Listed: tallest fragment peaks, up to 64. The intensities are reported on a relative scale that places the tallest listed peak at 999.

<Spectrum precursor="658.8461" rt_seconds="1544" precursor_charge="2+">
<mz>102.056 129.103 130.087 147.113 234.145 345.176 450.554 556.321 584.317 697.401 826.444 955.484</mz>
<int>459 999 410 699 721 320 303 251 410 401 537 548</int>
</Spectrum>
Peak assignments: 147.113: y1 | 234.145: y2 | 584.317: b5 | 697.401: b6 | 826.444: b7 | 955.484: b8 | 129.103: y1-H2O | 130.087: y1-NH3 | 345.176: y3-NH3 | 556.321: a5 | 102.056: imm E
Plausible peptides: {"RDQALLEEQSK": 0.99}
Modifications: none; Calculated mass: 1315.6732 Da; Error: +3.4 ppm; Cleavages seen: 6 of 10; From protein: F-actin cross-linking protein (ACTN4, A0A3Q2GVL2); Residues: 633-643; Organism: Equus caballus; Precursor neutral mass: 1315.678 Da

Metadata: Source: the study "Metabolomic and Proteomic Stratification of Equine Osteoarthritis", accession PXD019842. Species of origin: Equus caballus. Digested with trypsin. Acquisition instrument: Q Exactive.